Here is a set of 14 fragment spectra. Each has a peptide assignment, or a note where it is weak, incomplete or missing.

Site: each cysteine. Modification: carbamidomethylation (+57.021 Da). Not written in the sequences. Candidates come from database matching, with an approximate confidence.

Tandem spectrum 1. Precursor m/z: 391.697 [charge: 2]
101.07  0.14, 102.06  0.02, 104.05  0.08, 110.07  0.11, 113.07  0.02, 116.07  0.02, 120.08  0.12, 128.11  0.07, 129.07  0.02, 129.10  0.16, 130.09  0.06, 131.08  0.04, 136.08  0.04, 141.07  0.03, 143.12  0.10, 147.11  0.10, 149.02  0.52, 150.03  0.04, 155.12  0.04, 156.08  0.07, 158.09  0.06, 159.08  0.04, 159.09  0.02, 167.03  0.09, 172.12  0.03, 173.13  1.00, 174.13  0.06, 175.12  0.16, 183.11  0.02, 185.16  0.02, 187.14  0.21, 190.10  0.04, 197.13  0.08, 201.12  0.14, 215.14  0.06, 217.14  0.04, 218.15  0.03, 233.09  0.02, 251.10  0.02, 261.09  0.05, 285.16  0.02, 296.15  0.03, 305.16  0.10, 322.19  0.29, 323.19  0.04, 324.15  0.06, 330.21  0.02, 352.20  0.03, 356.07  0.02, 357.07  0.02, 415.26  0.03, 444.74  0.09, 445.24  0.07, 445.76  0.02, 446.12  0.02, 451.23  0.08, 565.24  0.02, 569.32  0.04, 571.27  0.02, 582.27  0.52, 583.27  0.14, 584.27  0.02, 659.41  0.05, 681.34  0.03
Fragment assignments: no ion series assigned
Match: unassigned

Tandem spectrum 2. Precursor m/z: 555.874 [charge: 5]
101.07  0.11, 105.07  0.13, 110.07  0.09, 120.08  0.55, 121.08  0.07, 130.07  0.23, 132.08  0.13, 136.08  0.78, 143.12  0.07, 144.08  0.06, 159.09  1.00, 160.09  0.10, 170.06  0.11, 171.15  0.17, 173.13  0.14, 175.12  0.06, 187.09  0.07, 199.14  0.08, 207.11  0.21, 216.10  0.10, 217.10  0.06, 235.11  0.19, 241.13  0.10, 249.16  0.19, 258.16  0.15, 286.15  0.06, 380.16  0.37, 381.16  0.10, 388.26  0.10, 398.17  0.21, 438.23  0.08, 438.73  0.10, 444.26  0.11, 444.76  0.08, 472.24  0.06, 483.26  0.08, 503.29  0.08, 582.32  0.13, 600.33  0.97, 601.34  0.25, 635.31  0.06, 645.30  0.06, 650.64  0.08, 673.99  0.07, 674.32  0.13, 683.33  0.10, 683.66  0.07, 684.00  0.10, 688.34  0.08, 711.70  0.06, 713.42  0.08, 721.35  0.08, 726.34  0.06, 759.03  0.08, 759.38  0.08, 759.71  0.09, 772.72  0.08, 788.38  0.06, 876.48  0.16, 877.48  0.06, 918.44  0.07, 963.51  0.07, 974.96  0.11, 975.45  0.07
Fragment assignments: no ion series assigned
Match: no peptide assigned

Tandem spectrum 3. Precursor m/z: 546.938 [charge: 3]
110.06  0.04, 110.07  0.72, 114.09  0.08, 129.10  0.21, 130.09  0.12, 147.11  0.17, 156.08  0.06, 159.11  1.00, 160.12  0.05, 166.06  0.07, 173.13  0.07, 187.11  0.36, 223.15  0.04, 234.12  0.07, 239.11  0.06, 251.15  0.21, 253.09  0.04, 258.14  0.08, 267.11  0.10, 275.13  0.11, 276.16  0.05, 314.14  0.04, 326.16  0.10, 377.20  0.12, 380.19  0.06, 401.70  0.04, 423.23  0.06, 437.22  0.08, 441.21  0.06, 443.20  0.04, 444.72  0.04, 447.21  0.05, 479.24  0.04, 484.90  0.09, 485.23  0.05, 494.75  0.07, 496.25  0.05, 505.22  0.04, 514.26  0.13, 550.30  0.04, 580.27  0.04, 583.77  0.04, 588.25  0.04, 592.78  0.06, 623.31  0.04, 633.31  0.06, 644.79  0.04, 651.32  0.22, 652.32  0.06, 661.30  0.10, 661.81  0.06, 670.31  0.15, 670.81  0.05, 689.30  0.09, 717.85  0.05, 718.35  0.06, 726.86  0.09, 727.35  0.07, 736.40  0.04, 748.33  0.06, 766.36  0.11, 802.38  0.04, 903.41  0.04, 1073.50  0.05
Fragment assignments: no ion series assigned
Match: unidentified

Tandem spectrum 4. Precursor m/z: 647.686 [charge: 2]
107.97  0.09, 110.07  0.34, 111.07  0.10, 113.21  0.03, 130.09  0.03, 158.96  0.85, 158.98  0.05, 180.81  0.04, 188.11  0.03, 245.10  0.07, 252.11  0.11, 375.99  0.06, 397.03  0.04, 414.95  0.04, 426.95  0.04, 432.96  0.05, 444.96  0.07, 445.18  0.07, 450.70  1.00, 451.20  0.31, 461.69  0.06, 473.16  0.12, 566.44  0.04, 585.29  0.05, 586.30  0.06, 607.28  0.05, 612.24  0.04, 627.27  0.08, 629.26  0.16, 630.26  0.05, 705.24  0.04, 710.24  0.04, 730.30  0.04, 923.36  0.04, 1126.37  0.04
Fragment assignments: no ion series assigned
Match: no confident match

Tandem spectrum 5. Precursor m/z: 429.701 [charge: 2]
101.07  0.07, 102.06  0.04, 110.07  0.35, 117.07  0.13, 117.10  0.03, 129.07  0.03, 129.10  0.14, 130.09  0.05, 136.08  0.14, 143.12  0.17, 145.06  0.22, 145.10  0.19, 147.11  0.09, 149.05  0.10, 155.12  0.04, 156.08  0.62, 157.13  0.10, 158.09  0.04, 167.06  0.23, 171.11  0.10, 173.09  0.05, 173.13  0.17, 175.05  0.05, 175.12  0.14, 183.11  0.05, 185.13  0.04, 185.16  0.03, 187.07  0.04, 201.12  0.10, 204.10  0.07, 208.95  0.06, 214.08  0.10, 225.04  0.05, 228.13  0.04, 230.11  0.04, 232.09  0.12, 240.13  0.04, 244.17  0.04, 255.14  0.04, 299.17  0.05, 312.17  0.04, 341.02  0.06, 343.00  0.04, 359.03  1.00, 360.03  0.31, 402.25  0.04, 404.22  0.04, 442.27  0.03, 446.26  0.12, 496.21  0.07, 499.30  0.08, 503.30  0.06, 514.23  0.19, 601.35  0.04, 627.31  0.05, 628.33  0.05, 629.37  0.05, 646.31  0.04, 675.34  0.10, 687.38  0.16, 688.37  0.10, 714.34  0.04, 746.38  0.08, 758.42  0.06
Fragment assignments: no ion series assigned
Match: not identified

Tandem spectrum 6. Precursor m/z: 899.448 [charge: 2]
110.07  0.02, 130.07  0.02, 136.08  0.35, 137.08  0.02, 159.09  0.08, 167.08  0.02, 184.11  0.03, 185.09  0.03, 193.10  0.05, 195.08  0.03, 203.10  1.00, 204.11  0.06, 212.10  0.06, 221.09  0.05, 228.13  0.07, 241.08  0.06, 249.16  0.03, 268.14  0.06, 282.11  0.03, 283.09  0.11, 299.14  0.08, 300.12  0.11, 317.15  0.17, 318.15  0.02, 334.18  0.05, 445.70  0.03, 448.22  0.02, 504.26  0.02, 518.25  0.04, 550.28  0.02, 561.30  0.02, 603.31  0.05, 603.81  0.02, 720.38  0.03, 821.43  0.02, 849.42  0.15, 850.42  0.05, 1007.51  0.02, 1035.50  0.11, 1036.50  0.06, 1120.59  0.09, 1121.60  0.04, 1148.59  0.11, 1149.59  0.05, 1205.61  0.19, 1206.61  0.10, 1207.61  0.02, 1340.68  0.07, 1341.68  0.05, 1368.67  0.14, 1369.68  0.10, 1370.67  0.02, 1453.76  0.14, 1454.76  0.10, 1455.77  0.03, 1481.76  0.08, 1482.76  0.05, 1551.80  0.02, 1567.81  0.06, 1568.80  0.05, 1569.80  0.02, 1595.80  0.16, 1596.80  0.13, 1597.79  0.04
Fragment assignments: no ion series assigned
Match: unidentified

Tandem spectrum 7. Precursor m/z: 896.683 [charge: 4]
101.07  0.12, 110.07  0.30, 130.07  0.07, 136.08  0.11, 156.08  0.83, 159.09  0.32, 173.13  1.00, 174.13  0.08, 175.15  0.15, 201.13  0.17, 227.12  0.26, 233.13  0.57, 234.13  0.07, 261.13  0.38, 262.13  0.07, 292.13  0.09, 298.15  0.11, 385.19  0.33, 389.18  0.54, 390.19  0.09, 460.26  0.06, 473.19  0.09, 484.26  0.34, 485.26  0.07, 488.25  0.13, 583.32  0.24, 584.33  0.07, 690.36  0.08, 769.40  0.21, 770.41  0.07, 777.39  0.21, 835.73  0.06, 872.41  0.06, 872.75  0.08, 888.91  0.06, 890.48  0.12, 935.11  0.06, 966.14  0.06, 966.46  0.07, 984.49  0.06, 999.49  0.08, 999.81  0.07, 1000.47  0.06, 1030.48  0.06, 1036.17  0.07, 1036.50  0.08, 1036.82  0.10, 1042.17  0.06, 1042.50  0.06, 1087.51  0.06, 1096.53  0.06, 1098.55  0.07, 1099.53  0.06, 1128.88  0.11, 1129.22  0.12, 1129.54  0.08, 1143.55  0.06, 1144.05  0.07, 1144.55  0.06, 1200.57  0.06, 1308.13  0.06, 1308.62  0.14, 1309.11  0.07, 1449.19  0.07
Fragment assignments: no ion series assigned
Match: no confident match

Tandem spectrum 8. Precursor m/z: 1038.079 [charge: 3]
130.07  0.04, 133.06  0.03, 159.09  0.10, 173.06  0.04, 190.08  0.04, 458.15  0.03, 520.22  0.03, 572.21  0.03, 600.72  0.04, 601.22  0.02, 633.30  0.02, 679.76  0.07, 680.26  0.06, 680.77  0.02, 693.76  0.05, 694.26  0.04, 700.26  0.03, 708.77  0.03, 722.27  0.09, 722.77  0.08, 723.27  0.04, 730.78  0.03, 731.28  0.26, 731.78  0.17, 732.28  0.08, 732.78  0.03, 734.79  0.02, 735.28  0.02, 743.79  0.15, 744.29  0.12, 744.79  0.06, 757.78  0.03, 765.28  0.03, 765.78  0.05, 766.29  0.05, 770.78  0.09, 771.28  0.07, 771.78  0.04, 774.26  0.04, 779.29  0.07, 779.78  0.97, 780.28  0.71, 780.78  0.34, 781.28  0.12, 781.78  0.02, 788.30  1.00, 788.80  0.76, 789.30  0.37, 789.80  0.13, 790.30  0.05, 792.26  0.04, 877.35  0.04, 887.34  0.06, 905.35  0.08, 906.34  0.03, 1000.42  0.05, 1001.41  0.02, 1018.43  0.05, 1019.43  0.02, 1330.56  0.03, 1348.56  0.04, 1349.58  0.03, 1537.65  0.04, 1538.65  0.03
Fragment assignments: no ion series assigned
Match: no peptide assigned

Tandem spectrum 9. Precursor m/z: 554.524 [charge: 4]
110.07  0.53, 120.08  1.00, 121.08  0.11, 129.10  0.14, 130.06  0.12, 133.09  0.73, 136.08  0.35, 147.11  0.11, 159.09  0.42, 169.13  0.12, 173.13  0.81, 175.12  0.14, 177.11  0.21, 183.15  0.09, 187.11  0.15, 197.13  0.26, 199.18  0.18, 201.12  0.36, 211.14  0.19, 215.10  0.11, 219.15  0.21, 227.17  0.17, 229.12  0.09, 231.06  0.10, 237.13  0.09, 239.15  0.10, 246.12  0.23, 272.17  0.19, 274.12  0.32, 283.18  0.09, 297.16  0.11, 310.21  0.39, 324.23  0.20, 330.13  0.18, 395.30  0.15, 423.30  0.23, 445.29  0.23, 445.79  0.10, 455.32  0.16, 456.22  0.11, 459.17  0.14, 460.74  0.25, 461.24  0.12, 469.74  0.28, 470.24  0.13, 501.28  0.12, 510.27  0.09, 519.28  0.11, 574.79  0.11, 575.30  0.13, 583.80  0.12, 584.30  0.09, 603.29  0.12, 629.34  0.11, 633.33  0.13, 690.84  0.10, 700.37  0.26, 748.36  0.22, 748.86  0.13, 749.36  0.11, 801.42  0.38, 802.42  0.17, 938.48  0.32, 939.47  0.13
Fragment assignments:
ion	m/z
F immonium	120.08
y1-H2O+	129.10
y1+	147.11
a2+	199.18
b2+	227.17
b3-H3PO4+	310.21
y10++	633.33
b11++	748.86
b6+	801.42
b6+ 13C	802.42
Match: IIT(+79.97)VLT(+79.97)FNRPT(+79.97)IARVMK with an M+2 precursor - high
Molecular formula: C90H160N25O31P3S; Theoretical neutral mass: 2212.0646 Da

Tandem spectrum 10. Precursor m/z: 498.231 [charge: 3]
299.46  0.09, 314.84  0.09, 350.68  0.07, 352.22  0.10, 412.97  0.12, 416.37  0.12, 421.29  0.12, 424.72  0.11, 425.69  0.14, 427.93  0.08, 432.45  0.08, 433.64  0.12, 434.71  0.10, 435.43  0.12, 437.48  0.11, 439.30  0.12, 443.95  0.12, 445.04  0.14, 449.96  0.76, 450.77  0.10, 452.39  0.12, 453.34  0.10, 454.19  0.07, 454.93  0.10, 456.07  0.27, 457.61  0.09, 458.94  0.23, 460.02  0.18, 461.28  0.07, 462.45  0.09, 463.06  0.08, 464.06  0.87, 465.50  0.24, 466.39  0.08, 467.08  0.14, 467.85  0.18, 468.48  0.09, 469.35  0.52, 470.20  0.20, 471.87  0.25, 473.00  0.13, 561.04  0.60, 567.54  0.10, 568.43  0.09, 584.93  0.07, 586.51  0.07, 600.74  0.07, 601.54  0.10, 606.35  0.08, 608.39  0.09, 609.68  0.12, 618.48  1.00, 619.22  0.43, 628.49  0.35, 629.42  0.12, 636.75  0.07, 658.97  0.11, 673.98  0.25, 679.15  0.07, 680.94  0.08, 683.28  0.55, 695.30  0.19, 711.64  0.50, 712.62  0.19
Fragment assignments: no ion series assigned
Match: not identified

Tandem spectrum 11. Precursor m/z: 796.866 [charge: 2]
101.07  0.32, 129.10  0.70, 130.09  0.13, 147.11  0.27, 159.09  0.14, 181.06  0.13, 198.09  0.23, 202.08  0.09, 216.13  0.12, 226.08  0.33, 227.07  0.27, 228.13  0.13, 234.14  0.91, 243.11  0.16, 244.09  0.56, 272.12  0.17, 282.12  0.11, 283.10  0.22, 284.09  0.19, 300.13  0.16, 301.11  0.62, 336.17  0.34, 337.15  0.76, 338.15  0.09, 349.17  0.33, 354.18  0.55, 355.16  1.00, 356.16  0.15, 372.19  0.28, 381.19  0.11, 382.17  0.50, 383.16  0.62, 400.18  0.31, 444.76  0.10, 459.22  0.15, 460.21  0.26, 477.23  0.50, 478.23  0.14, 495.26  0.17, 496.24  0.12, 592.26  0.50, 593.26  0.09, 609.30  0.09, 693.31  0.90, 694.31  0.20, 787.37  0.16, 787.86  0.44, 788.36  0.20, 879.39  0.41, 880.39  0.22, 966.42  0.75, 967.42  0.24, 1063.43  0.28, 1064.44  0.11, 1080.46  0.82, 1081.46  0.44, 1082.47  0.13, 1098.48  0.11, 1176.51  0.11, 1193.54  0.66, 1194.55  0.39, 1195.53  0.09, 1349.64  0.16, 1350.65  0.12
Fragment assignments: no ion series assigned
Match: no confident match

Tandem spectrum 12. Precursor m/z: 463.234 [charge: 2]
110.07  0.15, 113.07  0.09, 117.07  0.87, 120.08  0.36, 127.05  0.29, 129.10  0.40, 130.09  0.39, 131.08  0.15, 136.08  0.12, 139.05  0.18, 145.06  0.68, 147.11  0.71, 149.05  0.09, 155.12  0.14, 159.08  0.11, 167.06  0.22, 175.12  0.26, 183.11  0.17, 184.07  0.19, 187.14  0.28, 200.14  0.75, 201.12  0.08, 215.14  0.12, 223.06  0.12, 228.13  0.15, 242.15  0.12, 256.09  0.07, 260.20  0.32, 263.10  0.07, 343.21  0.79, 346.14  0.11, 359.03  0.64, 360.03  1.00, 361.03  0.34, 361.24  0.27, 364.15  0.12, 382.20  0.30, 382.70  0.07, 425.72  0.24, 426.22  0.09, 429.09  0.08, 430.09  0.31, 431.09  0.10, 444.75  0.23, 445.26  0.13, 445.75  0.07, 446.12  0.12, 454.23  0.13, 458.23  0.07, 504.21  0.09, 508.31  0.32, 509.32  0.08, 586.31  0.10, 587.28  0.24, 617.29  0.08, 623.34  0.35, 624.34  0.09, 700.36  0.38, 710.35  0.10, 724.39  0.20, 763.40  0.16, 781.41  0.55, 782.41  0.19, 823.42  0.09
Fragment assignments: no ion series assigned
Match: no confident match

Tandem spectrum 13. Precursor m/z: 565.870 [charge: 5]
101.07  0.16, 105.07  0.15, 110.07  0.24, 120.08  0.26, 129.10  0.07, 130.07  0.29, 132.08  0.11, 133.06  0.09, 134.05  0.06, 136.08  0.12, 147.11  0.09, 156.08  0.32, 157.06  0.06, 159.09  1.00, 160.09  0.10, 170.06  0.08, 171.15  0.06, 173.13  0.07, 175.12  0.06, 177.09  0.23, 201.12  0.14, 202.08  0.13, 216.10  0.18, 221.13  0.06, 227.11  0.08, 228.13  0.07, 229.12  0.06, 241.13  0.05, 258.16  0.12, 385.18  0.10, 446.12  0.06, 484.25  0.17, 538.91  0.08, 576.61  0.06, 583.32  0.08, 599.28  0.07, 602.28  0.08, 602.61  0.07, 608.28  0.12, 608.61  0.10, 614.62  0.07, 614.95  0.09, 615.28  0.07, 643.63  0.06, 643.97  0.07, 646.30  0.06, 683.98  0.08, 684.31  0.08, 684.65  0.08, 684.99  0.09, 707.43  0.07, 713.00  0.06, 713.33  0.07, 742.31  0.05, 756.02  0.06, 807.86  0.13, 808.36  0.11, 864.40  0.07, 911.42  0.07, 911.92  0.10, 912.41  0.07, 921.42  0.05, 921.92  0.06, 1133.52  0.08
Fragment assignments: no ion series assigned
Match: unidentified

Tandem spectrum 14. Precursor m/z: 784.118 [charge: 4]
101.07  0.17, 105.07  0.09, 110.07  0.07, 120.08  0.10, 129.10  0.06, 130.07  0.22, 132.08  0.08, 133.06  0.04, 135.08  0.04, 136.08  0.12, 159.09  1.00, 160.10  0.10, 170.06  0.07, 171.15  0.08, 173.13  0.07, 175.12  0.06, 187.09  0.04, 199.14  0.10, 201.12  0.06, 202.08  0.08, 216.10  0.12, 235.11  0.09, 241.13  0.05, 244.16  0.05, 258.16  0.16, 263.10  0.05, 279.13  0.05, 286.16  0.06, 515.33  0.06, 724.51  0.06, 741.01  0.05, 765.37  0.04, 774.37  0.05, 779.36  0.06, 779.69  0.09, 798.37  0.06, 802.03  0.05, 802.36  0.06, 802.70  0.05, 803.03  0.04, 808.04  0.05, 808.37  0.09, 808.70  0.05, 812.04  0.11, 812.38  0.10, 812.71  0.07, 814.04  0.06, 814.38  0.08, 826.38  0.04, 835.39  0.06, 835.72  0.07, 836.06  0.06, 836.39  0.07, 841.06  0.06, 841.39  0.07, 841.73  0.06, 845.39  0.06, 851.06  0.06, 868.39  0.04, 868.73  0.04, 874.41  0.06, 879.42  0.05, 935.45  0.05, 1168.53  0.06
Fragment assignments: no ion series assigned
Match: unassigned

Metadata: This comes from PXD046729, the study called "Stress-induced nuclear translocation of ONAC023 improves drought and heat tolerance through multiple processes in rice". This one is from Oryza sativa. Mass spectrometer: LTQ Orbitrap Velos. Fragment tolerance: 0.5 m/z.